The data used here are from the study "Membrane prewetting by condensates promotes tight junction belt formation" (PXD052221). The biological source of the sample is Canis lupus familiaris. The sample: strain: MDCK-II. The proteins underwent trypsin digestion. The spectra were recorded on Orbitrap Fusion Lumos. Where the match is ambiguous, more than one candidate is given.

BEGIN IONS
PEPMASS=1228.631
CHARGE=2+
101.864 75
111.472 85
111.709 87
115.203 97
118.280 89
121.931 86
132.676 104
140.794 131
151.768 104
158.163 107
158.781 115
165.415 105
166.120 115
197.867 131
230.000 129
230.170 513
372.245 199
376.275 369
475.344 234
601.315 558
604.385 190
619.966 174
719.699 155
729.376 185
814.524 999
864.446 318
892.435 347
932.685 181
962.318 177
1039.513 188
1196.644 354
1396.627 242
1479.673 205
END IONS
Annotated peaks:
376.28  y1 +K(+229.16)
475.34  y2 +V
604.39  y3 +E
814.52  y5 +PI
864.45  y12²⁺
372.25  b2 +(+229.16)-AA
601.32  b4 +ND
729.38  b6 +AG
892.44  b7 +Y
1039.51  b8 +F
1396.63  b11 +NNE
1479.67  b12-CH4SO
230.17  intact tag
Candidate peptides:
1) (+229.16)-AANDAGYFNNEM(+15.99)VPIEVK(+229.16)	0.99
PTMs: a TMT 6/10/11-plex tag on the N-terminus, oxidation on M12 and a TMT 6/10/11-plex tag on K18; Chemical formula: C103[13C]8H172N24[15N]2O34S; Calculated monoisotopic mass: 2455.2459 Da; Explained intensity: 64%; Bond coverage: 10 of 17; Measured neutral mass: 2455.247 Da; Order taken from the database: A1-A2, N3-D4, A5-G6, N9-E11, M12-V13, P14-I15